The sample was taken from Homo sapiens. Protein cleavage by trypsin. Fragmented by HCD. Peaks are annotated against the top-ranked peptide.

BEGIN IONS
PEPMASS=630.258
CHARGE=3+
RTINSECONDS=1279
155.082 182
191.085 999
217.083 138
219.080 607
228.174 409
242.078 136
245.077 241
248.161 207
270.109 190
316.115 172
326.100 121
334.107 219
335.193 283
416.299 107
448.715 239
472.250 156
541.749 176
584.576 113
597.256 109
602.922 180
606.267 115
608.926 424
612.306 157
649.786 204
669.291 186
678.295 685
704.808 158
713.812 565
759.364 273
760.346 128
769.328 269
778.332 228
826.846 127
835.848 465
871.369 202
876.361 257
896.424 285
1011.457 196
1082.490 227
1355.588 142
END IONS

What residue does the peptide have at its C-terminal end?
Lysine, i.e. K.

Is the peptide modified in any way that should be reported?
Yes: oxidation on M1.

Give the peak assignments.
248.161 y2 +TK
335.193 y3 +S
472.250 y4 +H
759.364 y7 +EGT
896.424 y8 +H
448.715 y8++
1011.457 y9 +D
1082.490 y10 +A
541.749 y10++
606.267 y11++ +E
649.786 y12++ +S
1355.588 y13 +G
678.295 y13++
713.812 y14++ +A
778.332 y15++ +E
835.848 y16++ +D
871.369 y17++ +A
219.080 b2 +M(ox)A
334.107 b3 +D
612.306 y6-H2O
597.256 y11-H2O++
669.291 y13-H2O++
704.808 y14-H2O++
769.328 y15-H2O++
826.846 y16-H2O++
155.082 b2-CH4SO
270.109 b3-CH4SO
191.085 a2
608.926 parent-CH4SO+++
217.083 int(SE)
245.077 int(DE)
316.115 int(ADE)

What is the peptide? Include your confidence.
M(ox)ADEAGSEADHEGTHSTK [99%]

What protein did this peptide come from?
Fibrinogen alpha chain (FGA, P02671), residues 603 to 620.